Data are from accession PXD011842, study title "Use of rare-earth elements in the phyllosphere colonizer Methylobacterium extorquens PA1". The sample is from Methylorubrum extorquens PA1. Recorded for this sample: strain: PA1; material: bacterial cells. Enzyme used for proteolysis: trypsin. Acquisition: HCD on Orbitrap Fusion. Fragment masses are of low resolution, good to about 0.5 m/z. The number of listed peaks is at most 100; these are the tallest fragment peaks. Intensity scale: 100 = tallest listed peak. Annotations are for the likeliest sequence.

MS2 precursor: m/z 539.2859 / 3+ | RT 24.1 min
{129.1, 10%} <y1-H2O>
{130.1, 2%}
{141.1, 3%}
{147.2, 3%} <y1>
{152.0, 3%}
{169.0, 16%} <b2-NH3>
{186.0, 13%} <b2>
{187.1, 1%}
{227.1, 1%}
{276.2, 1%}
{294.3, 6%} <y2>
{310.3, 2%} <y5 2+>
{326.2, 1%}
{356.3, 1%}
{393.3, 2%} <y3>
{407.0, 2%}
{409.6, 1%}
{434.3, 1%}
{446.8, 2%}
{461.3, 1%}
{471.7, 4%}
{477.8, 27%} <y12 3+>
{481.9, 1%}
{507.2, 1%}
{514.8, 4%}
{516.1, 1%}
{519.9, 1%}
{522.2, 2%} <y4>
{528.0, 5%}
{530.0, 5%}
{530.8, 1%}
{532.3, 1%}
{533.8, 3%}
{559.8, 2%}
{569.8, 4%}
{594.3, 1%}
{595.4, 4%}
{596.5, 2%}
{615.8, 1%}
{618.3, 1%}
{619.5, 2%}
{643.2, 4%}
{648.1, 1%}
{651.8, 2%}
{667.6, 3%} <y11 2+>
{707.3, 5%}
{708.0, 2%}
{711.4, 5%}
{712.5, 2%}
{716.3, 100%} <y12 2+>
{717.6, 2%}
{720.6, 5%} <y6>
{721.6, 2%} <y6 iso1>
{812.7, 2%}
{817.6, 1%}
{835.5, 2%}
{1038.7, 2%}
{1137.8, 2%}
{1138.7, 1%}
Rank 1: GQPVRKDDTPEVFK
P(correct): 0.99
Modified residues: none
Chemical formula: C71H114N20O23
Mass error: -0.4 ppm
Matched intensity: 67%
From protein: Adenylate kinase (adk, A9W4R9)
Order taken from the database: G1-Q2, V4-D8